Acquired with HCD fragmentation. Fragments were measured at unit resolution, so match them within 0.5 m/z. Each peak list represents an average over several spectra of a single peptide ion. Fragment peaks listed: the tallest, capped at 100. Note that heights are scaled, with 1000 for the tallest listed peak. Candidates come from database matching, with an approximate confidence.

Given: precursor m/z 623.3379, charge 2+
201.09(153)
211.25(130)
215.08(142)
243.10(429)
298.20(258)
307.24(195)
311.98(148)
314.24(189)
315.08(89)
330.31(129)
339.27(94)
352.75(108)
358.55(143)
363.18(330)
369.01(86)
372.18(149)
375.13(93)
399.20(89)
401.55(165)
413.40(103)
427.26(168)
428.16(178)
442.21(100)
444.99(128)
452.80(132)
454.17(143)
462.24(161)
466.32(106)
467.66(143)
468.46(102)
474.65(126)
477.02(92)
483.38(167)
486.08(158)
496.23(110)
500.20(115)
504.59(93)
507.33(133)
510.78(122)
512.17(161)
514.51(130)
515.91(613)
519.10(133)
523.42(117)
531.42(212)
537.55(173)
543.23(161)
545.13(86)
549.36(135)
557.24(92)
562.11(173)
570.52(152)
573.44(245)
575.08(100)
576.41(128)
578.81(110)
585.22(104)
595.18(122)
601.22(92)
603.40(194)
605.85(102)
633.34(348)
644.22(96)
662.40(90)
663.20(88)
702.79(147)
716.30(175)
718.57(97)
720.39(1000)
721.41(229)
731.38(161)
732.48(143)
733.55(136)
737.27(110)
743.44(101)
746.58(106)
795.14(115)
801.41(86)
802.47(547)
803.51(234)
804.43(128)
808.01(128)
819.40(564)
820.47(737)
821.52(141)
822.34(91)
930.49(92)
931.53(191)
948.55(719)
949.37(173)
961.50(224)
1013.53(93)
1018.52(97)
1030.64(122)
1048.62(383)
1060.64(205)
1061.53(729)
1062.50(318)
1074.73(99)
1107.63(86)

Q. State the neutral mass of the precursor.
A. First m/z − 1.00728, then × 2: 1244.661 Da.

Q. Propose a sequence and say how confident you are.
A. ALLEVSGNVTDK
Conf.: 0.99
Other candidates: none in contention

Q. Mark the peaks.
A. 363.18 is y3; 462.24 is y4; 576.41 is y5; 633.34 is y6; 720.39 is y7; 819.40 is y8; 948.55 is y9; 1061.53 is y10; 531.42 is y10^2+; 298.20 is b3; 427.26 is b4; 801.41 is y8-H2O; 930.49 is y9-H2O; 721.41 is y7 isotope; 949.37 is y9 isotope; 1062.50 is y10 isotope